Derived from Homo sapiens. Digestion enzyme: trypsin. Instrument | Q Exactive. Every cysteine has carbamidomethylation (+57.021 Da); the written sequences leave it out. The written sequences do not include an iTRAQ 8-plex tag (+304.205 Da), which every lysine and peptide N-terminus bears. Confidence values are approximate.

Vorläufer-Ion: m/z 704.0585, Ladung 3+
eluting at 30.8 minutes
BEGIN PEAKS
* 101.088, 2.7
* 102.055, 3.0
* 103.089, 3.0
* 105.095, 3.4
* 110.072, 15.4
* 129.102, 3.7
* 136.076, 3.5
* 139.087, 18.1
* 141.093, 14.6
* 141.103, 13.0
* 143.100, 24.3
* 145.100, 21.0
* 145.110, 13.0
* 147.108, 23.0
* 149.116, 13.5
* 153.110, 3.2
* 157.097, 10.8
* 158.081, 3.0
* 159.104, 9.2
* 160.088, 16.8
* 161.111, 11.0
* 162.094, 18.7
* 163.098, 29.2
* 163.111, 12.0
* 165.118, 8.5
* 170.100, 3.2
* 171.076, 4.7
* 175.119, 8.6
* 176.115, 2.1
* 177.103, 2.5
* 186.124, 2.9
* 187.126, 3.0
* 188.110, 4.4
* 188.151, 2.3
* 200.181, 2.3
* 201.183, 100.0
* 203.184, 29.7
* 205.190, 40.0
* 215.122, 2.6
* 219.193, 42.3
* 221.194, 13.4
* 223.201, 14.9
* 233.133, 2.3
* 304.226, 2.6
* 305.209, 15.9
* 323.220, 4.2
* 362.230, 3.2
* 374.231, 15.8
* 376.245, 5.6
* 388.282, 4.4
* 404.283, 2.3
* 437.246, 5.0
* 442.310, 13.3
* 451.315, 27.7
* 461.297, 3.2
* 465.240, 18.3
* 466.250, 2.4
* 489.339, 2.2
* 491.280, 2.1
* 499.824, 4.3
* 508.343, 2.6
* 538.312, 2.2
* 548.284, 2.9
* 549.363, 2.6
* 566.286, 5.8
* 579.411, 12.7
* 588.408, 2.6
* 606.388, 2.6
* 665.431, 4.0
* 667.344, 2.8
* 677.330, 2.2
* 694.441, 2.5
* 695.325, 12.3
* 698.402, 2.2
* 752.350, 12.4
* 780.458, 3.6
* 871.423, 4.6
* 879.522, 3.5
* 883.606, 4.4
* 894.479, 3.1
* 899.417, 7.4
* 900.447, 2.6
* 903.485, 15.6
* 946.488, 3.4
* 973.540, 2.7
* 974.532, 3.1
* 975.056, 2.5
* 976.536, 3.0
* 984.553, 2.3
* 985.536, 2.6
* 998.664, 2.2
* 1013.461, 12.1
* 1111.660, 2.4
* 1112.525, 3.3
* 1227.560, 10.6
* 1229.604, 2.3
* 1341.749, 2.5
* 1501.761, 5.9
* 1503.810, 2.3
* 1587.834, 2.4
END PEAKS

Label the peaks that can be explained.
y1: 451.315
y2: 883.606
y2^2: 442.310
y3^2: 499.824
y4^2: 549.363
y5^2: 606.388
b1: 465.240
b2: 566.286
b3: 695.325
b4: 752.350
b5: 899.417
b6: 1013.461
b7: 1112.525
b8: 1227.560
b2-H2O: 548.284
b3-H2O: 677.330
a1: 437.246
a3: 667.344
a5: 871.423
E immonium: 102.055
whole tag: 305.209

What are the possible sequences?
CTEGFNVDKK, probability 0.99

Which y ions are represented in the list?
y1, y2, y3, y4 and y5.

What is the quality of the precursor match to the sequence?
Calc. m/z 704.0625, error -5.7 ppm.

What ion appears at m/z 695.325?
The peak at m/z 695.325 is b3: the first 3 residues (CTE), charge 1+.